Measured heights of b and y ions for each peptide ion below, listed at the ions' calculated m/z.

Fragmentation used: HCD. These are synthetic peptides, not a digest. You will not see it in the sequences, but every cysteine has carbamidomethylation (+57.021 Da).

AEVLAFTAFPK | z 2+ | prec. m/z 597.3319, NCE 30
201.087 100 b2
244.166 43 y2
300.155 59 b3
391.234 16 y3
413.239 9 b4
462.271 13 y4
563.319 14 y5
710.387 37 y6
781.424 72 y7
894.508 46 y8
993.577 25 y9

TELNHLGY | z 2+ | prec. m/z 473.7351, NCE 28
182.081 19 y1
231.098 78 b2
239.103 15 y2
298.145 1 b5++
344.182 3 b3
352.187 3 y3
358.690 3 y6++
383.198 2 b7++
423.211 2 y7++
489.246 18 y4
595.283 10 b5
603.289 25 y5
708.367 10 b6
716.373 100 y6
765.389 10 b7
845.415 19 y7

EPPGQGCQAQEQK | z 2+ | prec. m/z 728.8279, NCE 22
147.113 12 y1
227.103 3 b2
275.171 16 y2
404.214 25 y3
509.235 1 b5
532.273 16 y4
538.743 9 y9++
603.310 16 y5
615.780 100 y11++
664.307 9 y12++
731.368 9 y6
891.399 8 y7
948.420 67 y8
1076.479 3 y9
1133.500 5 y10
1230.553 16 y11

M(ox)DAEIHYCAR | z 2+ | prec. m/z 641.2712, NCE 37
175.119 40 y1
263.070 36 b2
334.107 17 b3
353.658 35 y5++
406.187 19 y3
410.200 13 y6++
463.149 15 b4
474.721 7 y7++
567.753 7 y9++
569.250 65 y4
706.309 100 y5
819.393 50 y6
948.436 33 y7
1019.473 25 y8
1134.500 10 y9

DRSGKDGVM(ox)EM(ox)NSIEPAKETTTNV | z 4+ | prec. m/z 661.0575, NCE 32
118.086 54 y1
232.129 49 y2
272.135 16 b2
330.159 5 b6++
333.177 16 y3
364.498 4 b10+++
413.510 18 b11+++
416.189 7 b4
451.524 15 b12+++
480.535 100 b13+++
480.753 34 y9++
481.722 10 b9++
544.284 11 b5
546.243 31 b10++
619.761 41 b11++
659.311 20 b6
676.782 75 b12++
702.986 6 b19+++
716.332 5 b7
720.298 100 b13++
736.668 7 b20+++
776.840 35 b14++
792.410 11 y7
815.401 17 b8
841.361 58 b15++
842.048 5 b23+++
863.447 5 y8
925.406 17 b17++
960.500 63 y9
1089.542 10 y10

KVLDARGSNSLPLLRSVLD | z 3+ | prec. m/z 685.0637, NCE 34
134.045 12 y1
228.171 10 b2
247.129 10 y2
341.255 3 b3
456.282 5 b4
456.779 22 y8++
471.262 5 b9++
514.778 26 b10++
571.320 16 b11++
589.330 5 y5
619.846 3 b12++
676.388 4 b13++
702.414 12 y6
732.930 4 b14++
799.455 58 y15++
815.499 12 y7
827.473 1 b8
854.497 3 b16++
856.968 16 y16++
904.031 4 b17++
912.551 91 y8
913.510 100 y17++
941.516 5 b9
963.044 40 y18++
1025.635 3 y9
1028.548 8 b10
1112.667 1 y10
1141.632 6 b11

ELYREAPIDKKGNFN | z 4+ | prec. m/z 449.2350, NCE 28
133.061 32 y1
243.134 1 b2
280.129 4 y2
344.854 5 y9+++
354.195 5 y6++
411.709 2 y7++
463.581 24 y12+++
468.251 7 y8++
516.777 100 y9++
517.935 28 y13+++
552.296 4 y10++
555.630 5 y14+++
579.289 4 y5
616.817 3 y11++
707.383 4 y6
762.378 1 b6
822.410 15 y7
935.495 4 y8

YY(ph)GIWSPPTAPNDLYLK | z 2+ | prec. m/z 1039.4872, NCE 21
147.113 2 y1
260.197 4 y2
407.100 6 b2
423.260 4 y3
464.122 4 b3
536.344 2 y4
577.206 26 b4
614.832 2 y11++
763.285 26 b5
836.441 3 y15++
850.317 42 b6
862.467 18 y7
933.504 7 y8
947.370 2 b7
957.956 1 y16++
1131.604 6 y10
1145.470 3 b9
1216.507 8 b10
1228.657 100 y11
1315.689 35 y12
1501.769 18 y13
1671.874 1 y15

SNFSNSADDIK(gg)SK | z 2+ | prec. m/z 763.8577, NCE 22
147.113 10 y1
202.082 55 b2
234.145 42 y2
349.151 45 b3
436.183 24 b4
476.283 36 y3
550.226 10 b5
589.367 19 y4
589.786 14 y10++
637.258 19 b6
663.320 100 y11++
704.394 23 y5
708.295 5 b7
720.342 6 y12++
819.421 49 y6
823.322 12 b8
890.458 47 y7
938.349 12 b9
977.490 62 y8
1051.433 13 b10
1091.533 73 y9
1178.565 94 y10
1293.571 21 b11
1325.633 24 y11

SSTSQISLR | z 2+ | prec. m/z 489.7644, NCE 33
175.071 25 b2
175.119 28 y1
276.119 1 b3
288.203 9 y2
308.692 4 y5++
352.208 4 y6++
363.151 2 b4
375.235 60 y3
402.732 2 y7++
488.319 78 y4
491.210 2 b5
616.378 53 y5
703.410 100 y6
804.457 61 y7
891.489 5 y8

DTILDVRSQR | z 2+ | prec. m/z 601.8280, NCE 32
175.119 14 y1
217.082 11 b2
303.178 2 y2
323.193 100 y5++
330.166 9 b3
380.707 4 y6++
390.210 6 y3
437.249 5 y7++
443.250 2 b4
493.791 6 y8++
544.315 77 y9++
546.311 1 y4
558.277 2 b5
645.379 5 y5
760.406 6 y6
813.446 5 b7
873.490 5 y7
900.479 2 b8
1028.537 8 b9